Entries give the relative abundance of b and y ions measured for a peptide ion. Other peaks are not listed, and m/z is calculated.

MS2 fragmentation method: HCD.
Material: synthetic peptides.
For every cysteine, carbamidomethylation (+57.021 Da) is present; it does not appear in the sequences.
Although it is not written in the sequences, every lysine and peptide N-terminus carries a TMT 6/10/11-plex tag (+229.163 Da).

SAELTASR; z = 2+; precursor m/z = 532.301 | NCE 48
175.1190 679 y1
262.1510 110 y2
317.2022 200 b1
333.1881 70 y3
388.2393 290 b2
434.2358 50 y4
517.2819 999 b3
547.3198 200 y5
630.3660 410 b4
676.3624 40 y6
731.4137 180 b5
747.3995 70 y7

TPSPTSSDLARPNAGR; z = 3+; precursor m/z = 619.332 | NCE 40
175.1190 360 y1
232.1404 50 y2
257.6403 50 y5^2+
303.1775 60 y3
331.2179 639 b1
335.6908 30 y6^2+
371.2094 50 y7^2+
417.2205 50 y4
427.7514 999 y8^2+
485.2649 50 y9^2+
514.2732 809 y5
515.3027 679 b3
528.7809 40 y10^2+
572.2969 70 y11^2+
622.8207 40 y12^2+
671.3471 400 y13^2+
671.8618 260 b11^2+
713.4031 110 b5
714.8631 180 y14^2+
763.3895 949 y15^2+
777.4097 30 b13^2+
800.4351 50 b6
812.9282 20 b14^2+
841.4390 100 b15^2+
854.4955 110 y8
887.4672 20 b7
1002.4941 320 b8
1056.5544 20 y10
1115.5781 30 b9
1143.5865 20 y11
1186.6154 50 b10
1244.6342 10 y12
1341.6870 20 y13
1342.7164 20 b11
1428.7190 10 y14
1525.7717 10 y15

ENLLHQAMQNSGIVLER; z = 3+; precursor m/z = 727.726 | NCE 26
175.1190 77 y1
417.2456 77 y3
418.7450 384 b5^2+
482.7743 845 b6^2+
516.3140 154 y4
518.2928 999 b7^2+
583.8131 384 b8^2+
586.3398 77 b3
647.8424 307 b9^2+
673.3483 77 y12^2+
686.4196 154 y6
699.4238 461 b4
704.8639 230 b10^2+
741.8777 230 y13^2+
748.3799 154 b11^2+
773.4516 154 y7
776.8906 77 b12^2+
833.4326 154 b13^2+
836.4828 230 b5
882.9669 77 b14^2+
887.4945 307 y8
1015.5531 307 y9
1146.5936 307 y10
1217.6307 307 y11
1345.6892 154 y12

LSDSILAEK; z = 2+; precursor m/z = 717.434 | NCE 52
343.2543 420 b1
376.2757 250 y1
430.2863 160 b2
505.3183 80 y2
545.3132 999 b3
546.3109 150 y8^2+
576.3555 70 y3
632.3453 410 b4
689.4395 30 y4
745.4293 90 b5
858.5134 30 b6

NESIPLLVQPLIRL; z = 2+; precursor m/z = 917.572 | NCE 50
288.2030 120 y2
344.2131 569 b1
401.2871 50 y3
473.2557 949 b2
560.2878 999 b3
611.4239 90 y5
673.3718 729 b4
739.4825 20 y6
770.4246 100 b5
838.5509 50 y7
883.5087 280 b6
951.6349 40 y8
996.5927 50 b7
1095.6611 10 b8
1161.7719 70 y10

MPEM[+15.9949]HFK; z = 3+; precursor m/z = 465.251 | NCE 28
330.7052 450 y3^2+
361.2107 260 b1
376.2757 729 y1
404.2229 330 y4^2+
436.2038 310 b5^2+
458.2635 20 b2
509.7380 60 b6^2+
517.2706 70 y6^2+
523.3442 999 y2
587.3060 549 b3
660.4031 160 y3
734.3414 210 b4
871.4004 10 b5

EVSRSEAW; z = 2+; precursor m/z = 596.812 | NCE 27
205.0972 400 y1
276.1343 300 y2
351.2108 200 b4^2+
359.2128 200 b1
394.7268 200 b5^2+
458.2812 200 b2
459.2481 999 b6^2+
494.7667 599 b7^2+
735.3420 200 y6
834.4105 400 y7
988.5261 100 b7

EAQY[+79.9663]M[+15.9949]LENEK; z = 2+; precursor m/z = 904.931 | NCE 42
359.2128 999 b1
376.2757 629 y1
430.2499 629 b2
431.2476 70 y5^2+
505.3183 220 y2
558.3085 709 b3
619.3613 390 y3
748.4039 200 y4
801.3381 290 b4
861.4879 160 y5

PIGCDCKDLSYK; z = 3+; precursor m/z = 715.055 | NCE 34
327.2230 40 b1
376.2757 300 y1
440.3070 240 b2
497.3285 70 b3
539.3391 160 y2
606.3737 70 y6^2+
626.3711 260 y3
645.3409 60 b7^2+
657.3591 50 b4
686.3890 899 y7^2+
702.8544 999 b8^2+
739.4551 490 y4
743.9024 70 y8^2+
759.3965 110 b9^2+
772.3861 450 b5
802.9125 110 b10^2+
823.9178 80 y9^2+
852.4285 340 y10^2+
854.4821 120 y5
884.4442 90 b11^2+
908.9705 100 y11^2+
932.4167 30 b6

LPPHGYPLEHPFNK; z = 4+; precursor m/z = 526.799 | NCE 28
337.7130 333 b4^2+
343.2543 222 b1
366.2237 444 b5^2+
367.7236 999 y4^2+
376.2757 166 y1
436.2530 55 y5^2+
440.3070 55 b2
447.7554 333 b6^2+
457.5854 166 b10^3+
490.3187 389 y2
523.2788 111 y11^3+
605.8427 611 y8^2+
617.3451 389 b9^2+
637.3871 166 y3
685.8746 389 b10^2+
687.3744 111 y9^2+
715.8851 444 y10^2+
734.4398 278 y4
784.4146 55 y11^2+
894.5035 55 b6

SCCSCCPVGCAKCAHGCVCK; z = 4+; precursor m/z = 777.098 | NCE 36
376.2757 180 y1
477.2329 80 b2
495.2466 90 y6^2+
536.3064 360 y2
622.6384 140 y12^3+
635.3748 160 y3
637.2635 180 b3
688.0121 140 y14^3+
724.2956 350 b4
741.3557 80 y15^3+
751.9888 70 b15^3+
789.4094 90 y9^2+
795.4055 260 y4
824.3395 100 b17^3+
824.9279 160 y10^2+
852.4269 719 y5
884.3262 490 b5
904.9432 180 y11^2+
933.4540 999 y12^2+
982.9882 110 y13^2+
989.4858 170 y6
1023.4315 150 b13^2+
1031.5145 719 y14^2+
1044.3568 519 b6
1058.9501 160 b14^2+
1060.5229 60 y7
1111.5299 110 y15^2+
1220.5536 80 y8
1240.4780 100 b8

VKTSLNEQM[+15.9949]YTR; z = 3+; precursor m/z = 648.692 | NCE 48
175.1190 999 y1
276.1666 170 y2
329.2386 440 b1
343.7519 170 b2^2+
394.2757 200 b3^2+
437.7917 759 b4^2+
439.2299 290 y3
494.3338 350 b5^2+
551.3552 769 b6^2+
615.8765 390 b7^2+
679.9058 100 b8^2+
686.4965 60 b2
787.5442 50 b3
874.5762 60 b4
1101.7032 50 b6
1230.7458 20 b7

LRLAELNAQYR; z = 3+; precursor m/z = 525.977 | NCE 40
175.1190 749 y1
250.1813 357 b2^2+
306.7234 36 b3^2+
338.1823 190 y2
342.2419 95 b4^2+
343.2543 166 b1
406.7632 535 b5^2+
463.3052 250 b6^2+
466.2408 166 y3
499.3554 24 b2
520.3267 999 b7^2+
537.2780 404 y4
539.2880 24 y9^2+
555.8453 321 b8^2+
612.4395 12 b3
619.8746 190 b9^2+
651.3209 606 y5
683.4766 36 b4
701.4062 83 b10^2+
764.4050 404 y6
812.5192 131 b5
893.4476 190 y7
925.6032 71 b6
964.4847 214 y8
1039.6461 119 b7
1077.5687 166 y9
1110.6832 59 b8
1238.7418 12 b9

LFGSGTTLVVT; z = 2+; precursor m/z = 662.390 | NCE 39
120.0655 60 y1
219.1339 200 y2
343.2543 140 b1
490.3227 140 b2
547.3442 100 b3
634.3762 180 b4
691.3976 260 b5
792.4453 290 b6
893.4930 999 b7
1006.5771 529 b8
1105.6455 140 b9